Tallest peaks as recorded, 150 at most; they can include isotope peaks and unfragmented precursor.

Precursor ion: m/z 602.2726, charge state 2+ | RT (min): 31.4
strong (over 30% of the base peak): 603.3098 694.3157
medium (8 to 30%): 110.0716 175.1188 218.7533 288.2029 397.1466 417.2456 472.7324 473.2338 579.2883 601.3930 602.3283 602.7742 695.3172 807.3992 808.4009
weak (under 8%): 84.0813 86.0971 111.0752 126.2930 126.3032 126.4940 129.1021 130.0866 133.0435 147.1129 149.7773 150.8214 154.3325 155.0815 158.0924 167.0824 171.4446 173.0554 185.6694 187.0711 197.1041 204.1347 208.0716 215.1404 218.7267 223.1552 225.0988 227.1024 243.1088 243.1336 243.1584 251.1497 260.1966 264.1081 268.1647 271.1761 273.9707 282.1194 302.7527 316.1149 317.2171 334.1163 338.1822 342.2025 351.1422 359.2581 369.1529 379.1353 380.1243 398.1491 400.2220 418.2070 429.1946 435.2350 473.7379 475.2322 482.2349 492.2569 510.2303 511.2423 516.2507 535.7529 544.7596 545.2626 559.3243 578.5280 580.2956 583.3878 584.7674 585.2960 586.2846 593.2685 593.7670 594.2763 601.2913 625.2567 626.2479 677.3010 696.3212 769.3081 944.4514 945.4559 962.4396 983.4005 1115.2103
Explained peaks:
| m/z | ion |
|---|---|
| 86.0971 | Imm-L/I |
| 110.0716 | Imm-H |
| 111.0752 | Imm-H M+1 |
| 155.0815 | GP internal |
| 158.0924 | y1-NH3 |
| 173.0554 | b2 |
| 175.1188 | y1 |
| 197.1041 | SH-CO internal |
| 223.1552 | HL-CO internal |
| 225.0988 | SH internal |
| 251.1497 | HL internal |
| 264.1081 | GSH-H2O internal |
| 282.1194 | GSH internal |
| 338.1822 | y2 |
| 369.1529 | a4 |
| 379.1353 | b4-H2O |
| 397.1466 | b4 |
| 398.1491 | b4 M+1 |
| 418.2070 | y3-NH3 |
| 435.2350 | y3 |
| 472.7324 | y8^2 |
| 473.2338 | y8^2 M+1 |
| 473.7379 | y8^2 M+2 |
| 475.2322 | y4-NH3 |
| 482.2349 | a5 |
| 492.2569 | y4 |
| 510.2303 | b5 |
| 516.2507 | y9^2 |
| 535.7529 | y10-H2O^2 |
| 544.7596 | y10^2 |
| 545.2626 | y10^2 M+1 |
| 579.2883 | y5 |
| 580.2956 | y5 M+1 |
| 593.2685 | precursor-H2O^2 |
| 593.7670 | precursor-H2O^2 M+1 |
| 625.2567 | b6 |
| 694.3157 | y6 |
| 695.3172 | y6 M+1 |
| 696.3212 | y6 M+2 |
| 769.3081 | b8 |
| 807.3992 | y7 |
| 808.4009 | y7 M+1 |
| 944.4514 | y8 |
| 945.4559 | y8 M+1 |
Possible peptides:
1. DGSHLDSGPYR [99%]
Error: -0.8 ppm
Intensity explained: 50%
Protein match: Bent, isoform F (bt, D1YSG0)
Location: 7805-7815

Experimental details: The sample is from Drosophila melanogaster. The sample: material: flight muscle. Digested with trypsin. MS/MS on Q Exactive HF, fragmentation by HCD.